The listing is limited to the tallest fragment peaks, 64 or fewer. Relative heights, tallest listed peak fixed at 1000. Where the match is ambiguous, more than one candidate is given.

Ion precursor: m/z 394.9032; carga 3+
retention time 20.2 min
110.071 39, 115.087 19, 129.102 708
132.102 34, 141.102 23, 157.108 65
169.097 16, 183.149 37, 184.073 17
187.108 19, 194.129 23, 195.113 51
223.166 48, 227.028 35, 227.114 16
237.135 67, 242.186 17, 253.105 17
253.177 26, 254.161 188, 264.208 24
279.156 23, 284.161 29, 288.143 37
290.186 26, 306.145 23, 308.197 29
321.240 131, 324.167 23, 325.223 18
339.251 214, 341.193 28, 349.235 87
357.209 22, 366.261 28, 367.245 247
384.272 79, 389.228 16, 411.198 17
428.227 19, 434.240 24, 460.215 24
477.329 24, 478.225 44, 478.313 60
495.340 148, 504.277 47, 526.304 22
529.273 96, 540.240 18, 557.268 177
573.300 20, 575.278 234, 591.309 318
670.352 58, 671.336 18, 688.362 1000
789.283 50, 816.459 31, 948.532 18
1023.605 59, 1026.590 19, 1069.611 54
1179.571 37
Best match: RPIKPSRSEI
Match probability: 99%
Calculated monoisotopic mass: 1181.6881 Da
Precursor error: -0.2 ppm
Protein: Phosphatidylinositol 3,4,5-trisphosphate 5-phosphatase 1 (INPP5D, Q92835)
Location: 1120-1129
Organism: Homo sapiens
Order not shown by the fragments: R7-E9
Assignments: 132.102: y1 | 504.277: y4 | 591.309: y5 | 688.362: y6 | 816.459: y7 | 1026.590: y9 | 254.161: b2 | 367.245: b3 | 495.340: b4 | 526.304: b9 2+ | 573.300: y5-H2O | 670.352: y6-H2O | 671.336: y6-NH3 | 237.135: b2-NH3 | 349.235: b3-H2O | 477.329: b4-H2O | 478.313: b4-NH3 | 339.251: a3 | 389.228: precursor-NH3 3+ | 242.186: internal IK | 341.193: internal PSR | 428.227: internal PSRS | 460.215: internal SRSE | 557.268: internal PSRSE

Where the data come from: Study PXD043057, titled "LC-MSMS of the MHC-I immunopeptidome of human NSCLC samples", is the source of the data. Species sampled: Homo sapiens. Recorded for this sample: material: lung tumor tissue; clinical group: non-small cell lung carcinoma; extract: MHC class I immunoprecipitation (W6/32), eluted peptides. Proteolytic digestion was not part of the sample preparation. Run on orbitrap.